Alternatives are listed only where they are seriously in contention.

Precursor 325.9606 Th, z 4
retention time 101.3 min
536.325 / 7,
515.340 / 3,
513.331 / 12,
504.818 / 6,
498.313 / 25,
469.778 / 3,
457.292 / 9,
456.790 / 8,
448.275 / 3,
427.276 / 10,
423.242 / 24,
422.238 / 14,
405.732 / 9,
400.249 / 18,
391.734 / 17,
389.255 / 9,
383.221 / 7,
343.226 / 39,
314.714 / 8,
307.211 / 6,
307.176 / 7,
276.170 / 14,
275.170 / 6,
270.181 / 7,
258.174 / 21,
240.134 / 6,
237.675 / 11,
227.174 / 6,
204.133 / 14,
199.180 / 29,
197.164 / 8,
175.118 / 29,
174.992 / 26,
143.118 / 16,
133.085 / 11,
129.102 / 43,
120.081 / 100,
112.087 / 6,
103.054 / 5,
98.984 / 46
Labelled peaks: 175.12 -> y1, 515.34 -> y4, 258.17 -> y4^2, 314.71 -> y5^2, 343.23 -> y6^2, 400.25 -> y7^2, 456.79 -> y8^2, 513.33 -> y9^2, 276.17 -> b2, 389.26 -> b3, 427.28 -> y3-NH3, 498.31 -> y4-NH3, 391.73 -> y7-NH3^2, 448.28 -> y8-NH3^2, 504.82 -> y9-NH3^2, 199.18 -> internal-LL-CO, 227.17 -> internal-LL, 112.09 -> immonium R-NH3, 120.08 -> immonium F, 457.29 -> y8^2 iso1
Suggested sequence: FKLLNGLAIRR - very strong
Monoisotopic mass: 1299.8139 Da | Intensity explained: 58% | Backbone bonds with an ion: 7 of 10 | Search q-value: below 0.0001 | Residues whose order the peaks leave open: F1-K2, A8-R10

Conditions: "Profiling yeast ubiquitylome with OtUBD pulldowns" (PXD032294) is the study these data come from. Origin (species): Saccharomyces cerevisiae. Experimental condition: material: whole cell lysate, affinity pulldown eluate; medium: YPD; time: mid-exponential phase. Proteins were digested with trypsin. MS/MS acquired on Q Exactive.